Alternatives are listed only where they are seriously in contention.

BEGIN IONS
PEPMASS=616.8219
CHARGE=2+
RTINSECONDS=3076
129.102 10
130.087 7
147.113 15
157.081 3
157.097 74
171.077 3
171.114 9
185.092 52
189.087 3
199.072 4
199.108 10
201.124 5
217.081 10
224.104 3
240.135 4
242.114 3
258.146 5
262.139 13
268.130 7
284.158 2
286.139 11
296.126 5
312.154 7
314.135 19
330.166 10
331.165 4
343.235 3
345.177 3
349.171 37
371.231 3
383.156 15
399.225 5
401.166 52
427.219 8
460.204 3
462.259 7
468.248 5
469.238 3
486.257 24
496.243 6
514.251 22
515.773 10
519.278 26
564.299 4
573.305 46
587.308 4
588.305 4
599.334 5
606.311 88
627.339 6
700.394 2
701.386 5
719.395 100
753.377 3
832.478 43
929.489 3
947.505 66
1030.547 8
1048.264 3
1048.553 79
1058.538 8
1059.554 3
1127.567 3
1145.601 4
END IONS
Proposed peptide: SPTDIISGISDK
Conf.: 99%
Could also be: none
Molecular formula: C52H89N13O21
Share of listed intensity explained: 94%
Order not fixed by the main ion series: none
Ion assignments: 147.11 -> y1 | 262.14 -> y2 | 349.17 -> y3 | 462.26 -> y4 | 519.28 -> y5 | 606.31 -> y6 | 719.40 -> y7 | 832.48 -> y8 | 947.51 -> y9 | 1048.55 -> y10 | 1145.60 -> y11 | 573.31 -> y11++ | 185.09 -> b2 | 286.14 -> b3 | 401.17 -> b4 | 514.25 -> b5 | 627.34 -> b6 | 129.10 -> y1-H2O | 130.09 -> y1-NH3 | 331.17 -> y3-H2O | 588.31 -> y6-H2O | 701.39 -> y7-H2O | 929.49 -> y9-H2O | 1030.55 -> y10-H2O | 515.77 -> y10-H2O++ | 564.30 -> y11-H2O++ | 268.13 -> b3-H2O | 383.16 -> b4-H2O | 496.24 -> b5-H2O | 753.38 -> b8-H2O | 157.10 -> a2 | 258.15 -> a3 | 486.26 -> a5 | 171.11 -> internal-GI | 189.09 -> internal-TD-CO | 199.07 -> internal-TD-H2O | 199.11 -> internal-PT | 201.12 -> internal-IS | 217.08 -> internal-TD | 296.13 -> internal-PTD-H2O | 312.15 -> internal-TDI-H2O | 314.14 -> internal-PTD | 330.17 -> internal-TDI | 345.18 -> internal-SGIS | 371.23 -> internal-IISG | 427.22 -> internal-PTDI

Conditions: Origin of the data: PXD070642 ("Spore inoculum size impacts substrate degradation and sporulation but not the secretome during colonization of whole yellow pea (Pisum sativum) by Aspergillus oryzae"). The study covers Lathyrus oleraceus and Aspergillus oryzae RIB40. The sample: material: aqueous extract of colonized pea; time: 7 days; medium: whole yellow pea (solid-state fermentation). Enzyme used for proteolysis: trypsin. The spectra were recorded on Orbitrap Exploris 480.